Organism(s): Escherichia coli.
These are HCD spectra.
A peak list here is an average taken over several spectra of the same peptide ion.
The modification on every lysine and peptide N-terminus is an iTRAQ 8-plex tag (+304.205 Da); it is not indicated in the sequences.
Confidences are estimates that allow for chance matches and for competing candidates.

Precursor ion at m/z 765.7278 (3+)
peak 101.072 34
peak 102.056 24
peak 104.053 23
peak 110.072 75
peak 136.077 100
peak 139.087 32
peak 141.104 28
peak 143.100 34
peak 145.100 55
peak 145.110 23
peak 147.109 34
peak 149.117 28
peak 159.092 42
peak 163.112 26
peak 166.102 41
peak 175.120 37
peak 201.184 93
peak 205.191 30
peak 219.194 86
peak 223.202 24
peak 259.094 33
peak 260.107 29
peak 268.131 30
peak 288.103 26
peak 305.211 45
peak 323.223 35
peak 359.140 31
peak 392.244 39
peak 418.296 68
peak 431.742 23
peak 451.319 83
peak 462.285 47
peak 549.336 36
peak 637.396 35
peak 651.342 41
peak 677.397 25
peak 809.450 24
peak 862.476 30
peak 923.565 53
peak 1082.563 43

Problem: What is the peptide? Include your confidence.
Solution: LMQQGYGFAGEGDWK
Match probability: 0.99
Next best: none close

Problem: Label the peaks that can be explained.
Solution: 101.072 is immonium Q; 102.056 is immonium E; 104.053 is immonium M; 136.077 is immonium Y; 159.092 is immonium W; 305.211 is intact tag; 359.140 is GDW internal; 418.296 is b1; 451.319 is y1; 549.336 is b2; 637.396 is y2; 677.397 is b3; 809.450 is y4; 862.476 is b5; 1082.563 is b7

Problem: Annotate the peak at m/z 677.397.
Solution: The identity of the m/z 677.397 peak is b3: the first 3 residues (LMQ), charge 1+.

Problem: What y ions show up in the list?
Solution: y1, y2 and y4.